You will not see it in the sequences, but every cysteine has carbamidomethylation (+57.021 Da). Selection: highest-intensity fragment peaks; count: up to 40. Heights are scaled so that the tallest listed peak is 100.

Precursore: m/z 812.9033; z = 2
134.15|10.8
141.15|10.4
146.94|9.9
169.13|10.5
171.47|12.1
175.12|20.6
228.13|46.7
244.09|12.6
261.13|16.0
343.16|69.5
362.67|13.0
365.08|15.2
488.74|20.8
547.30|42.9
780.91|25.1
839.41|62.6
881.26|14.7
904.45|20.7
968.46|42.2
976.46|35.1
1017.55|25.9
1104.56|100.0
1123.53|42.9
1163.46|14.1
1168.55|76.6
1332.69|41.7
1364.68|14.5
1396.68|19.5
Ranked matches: {"M[Oxidation]LGALFHYEPQFR": "99%"}
Mods: oxidation on M1
Formula: C76H109N19O19S
Calculated monoisotopic mass: 1623.7868 Da
Explained intensity: 33%
Backbone bonds with an ion: 6 of 12
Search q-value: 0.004
Stretches of unproven order: M1-L2, G3-L5, Y8-E9, P10-F12
Explained peaks: y1 at 175.12 | b2 at 261.13 | y7(2+) at 488.74 | y4 at 547.30 | parent-CH4SO(2+) at 780.91 | y6 at 839.41 | y7 at 976.46 | y8 at 1123.53 | y11 at 1364.68

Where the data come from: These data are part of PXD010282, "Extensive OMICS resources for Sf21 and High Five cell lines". Species listed for the study: Spodoptera frugiperda and Trichoplusia ni. Recorded for this sample: strain: High Five; material: cells; extract: tryptic peptides, high pH reversed-phase prefractionated; method: MaxQuant Andromeda peak list, HCD FTMS. The peptides come from proteins digested with trypsin. Processing: isotope clusters collapsed and converted to charge 1; other peaks left as measured.